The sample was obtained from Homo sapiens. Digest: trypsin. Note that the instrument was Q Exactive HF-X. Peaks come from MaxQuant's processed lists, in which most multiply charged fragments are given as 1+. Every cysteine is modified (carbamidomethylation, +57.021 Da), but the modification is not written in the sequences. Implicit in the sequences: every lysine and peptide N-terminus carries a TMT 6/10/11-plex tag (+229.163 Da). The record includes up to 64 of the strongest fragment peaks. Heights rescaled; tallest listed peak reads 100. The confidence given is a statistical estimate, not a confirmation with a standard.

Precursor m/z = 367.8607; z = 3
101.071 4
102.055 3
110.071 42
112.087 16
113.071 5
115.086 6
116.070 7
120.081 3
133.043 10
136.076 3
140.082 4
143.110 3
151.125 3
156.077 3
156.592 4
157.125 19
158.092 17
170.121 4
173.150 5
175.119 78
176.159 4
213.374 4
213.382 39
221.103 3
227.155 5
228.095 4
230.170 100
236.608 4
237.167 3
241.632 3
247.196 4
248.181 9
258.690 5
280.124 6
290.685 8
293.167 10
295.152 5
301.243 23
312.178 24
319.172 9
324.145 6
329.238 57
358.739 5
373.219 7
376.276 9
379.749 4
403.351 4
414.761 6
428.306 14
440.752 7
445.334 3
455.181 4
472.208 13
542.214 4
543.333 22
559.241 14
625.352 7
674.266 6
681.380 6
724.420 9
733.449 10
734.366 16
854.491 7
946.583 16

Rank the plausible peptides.
VVN(deam)SCHR
P(correct): 99%

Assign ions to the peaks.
[(110.071, "imm. H"), (112.087, "imm. R-NH3"), (133.043, "imm. C(cam)"), (156.592, "y2(2+)"), (158.092, "y1-NH3"), (175.119, "y1"), (228.095, "y3-NH3(2+)"), (230.170, "cleaved tag"), (236.608, "y3(2+)"), (280.124, "y4(2+)"), (295.152, "y2-NH3"), (301.243, "a1"), (312.178, "y2"), (329.238, "b1"), (428.306, "b2"), (455.181, "y3-NH3"), (472.208, "y3"), (542.214, "y4-NH3"), (543.333, "b3"), (559.241, "y4"), (674.266, "y5")]

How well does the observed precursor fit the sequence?
m/z calculated: 367.8606. Resulting error: +0.3 ppm.

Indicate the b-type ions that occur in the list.
b1, b2 and b3.